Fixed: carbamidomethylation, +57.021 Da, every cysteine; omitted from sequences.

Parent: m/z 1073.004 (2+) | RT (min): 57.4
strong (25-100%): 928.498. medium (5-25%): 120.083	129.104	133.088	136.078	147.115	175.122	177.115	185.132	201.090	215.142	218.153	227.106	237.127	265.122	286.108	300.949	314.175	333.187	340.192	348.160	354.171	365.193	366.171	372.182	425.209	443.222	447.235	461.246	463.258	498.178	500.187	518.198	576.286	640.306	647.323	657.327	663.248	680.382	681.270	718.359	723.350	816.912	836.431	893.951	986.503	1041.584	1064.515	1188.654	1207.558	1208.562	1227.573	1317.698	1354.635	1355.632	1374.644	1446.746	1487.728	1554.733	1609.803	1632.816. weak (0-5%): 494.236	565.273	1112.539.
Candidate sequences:
- ESSMTYEEFLPLAAENSAR (strong)
PTMs: none | Molecular formula: C92H141N23O34S | Monoisotopic mass: 2143.9732 Da | Protein: 5'-methylthioadenosine/S-adenosylhomocysteine nucleosidase (mtnN, A0A1D2L038) | Observed mass: 2143.993 Da | Order taken from the database: E1-T5, P11-L12, N16-A18
Peak labels: immonium F = 120.08 | immonium Y = 136.08 | y1 = 175.12 | b3-H2O = 286.11 | y4 = 447.24 | b5-H2O = 518.20 | y5 = 576.29 | y6 = 647.32 | b6-H2O = 681.27 | y7 = 718.36 | y9 = 928.50 | y10 = 1041.58 | y11 = 1188.65 | y12 = 1317.70 | y13 = 1446.75 | y14 = 1609.80
Further peaks fit a co-eluting peptide: ELEAFAQFGSDLDEQTQSK, 2+, precursor 1072.01. Ions: y1 = 147.12 | b3 = 372.18 | b4 = 443.22 | y4 = 463.26 | y11 = 1207.56 | y12 = 1354.64

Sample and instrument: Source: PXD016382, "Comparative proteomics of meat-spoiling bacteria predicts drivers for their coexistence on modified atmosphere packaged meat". The proteins were cleaved with trypsin. Precursors were fragmented using HCD; instrument: Q Exactive HF-X.